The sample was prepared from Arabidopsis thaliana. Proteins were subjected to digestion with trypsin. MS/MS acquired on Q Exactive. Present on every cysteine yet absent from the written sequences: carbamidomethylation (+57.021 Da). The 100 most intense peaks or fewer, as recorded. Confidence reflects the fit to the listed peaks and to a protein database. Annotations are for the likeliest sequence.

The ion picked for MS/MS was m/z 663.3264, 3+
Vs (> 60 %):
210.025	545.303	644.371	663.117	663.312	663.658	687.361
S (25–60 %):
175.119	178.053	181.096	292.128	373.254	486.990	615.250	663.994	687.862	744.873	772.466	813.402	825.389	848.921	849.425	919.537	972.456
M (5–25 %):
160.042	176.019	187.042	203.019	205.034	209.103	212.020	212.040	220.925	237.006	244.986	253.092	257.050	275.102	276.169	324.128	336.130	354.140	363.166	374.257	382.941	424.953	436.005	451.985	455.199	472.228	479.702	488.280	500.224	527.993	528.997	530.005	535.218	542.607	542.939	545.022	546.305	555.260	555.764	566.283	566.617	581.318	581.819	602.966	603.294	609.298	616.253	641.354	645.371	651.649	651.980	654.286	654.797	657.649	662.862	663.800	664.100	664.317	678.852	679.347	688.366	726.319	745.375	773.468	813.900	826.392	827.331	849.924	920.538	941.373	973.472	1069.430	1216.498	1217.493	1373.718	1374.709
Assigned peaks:
mz,ion
175.12,y1
373.25,y3
488.28,y4
545.30,y5
644.37,y6
772.47,y7
919.54,y8
581.32,y10^2
1373.72,y12
687.36,y12^2
744.87,y13^2
813.40,y14^2
542.61,y14^3
848.92,y15^2
566.28,y15^3
292.13,b2
363.17,b3
500.22,b4
615.25,b5
827.33,b7
941.37,b8
1069.43,b9
535.22,b9^2
1216.50,b10
678.85,y12-17^2
275.10,b2-17
472.23,a4
657.65,p-17^3
209.10,int. AH
253.09,int. HD
276.17,int. FK
324.13,int. AHD
374.26,y3 M+1
542.94,y14^3 M+1
546.31,y5 M+1
566.62,y15^3 M+1
581.82,y10^2 M+1
616.25,b5 M+1
645.37,y6 M+1
687.86,y12^2 M+1
688.37,y12^2 M+2
745.38,y13^2 M+1
773.47,y7 M+1
813.90,y14^2 M+1
849.43,y15^2 M+1
849.92,y15^2 M+2
920.54,y8 M+1
1217.49,b10 M+1
Peptide: YQAHDPDNQFKVGDVVR (0.99)
Calculated monoisotopic mass: 1986.9548 Da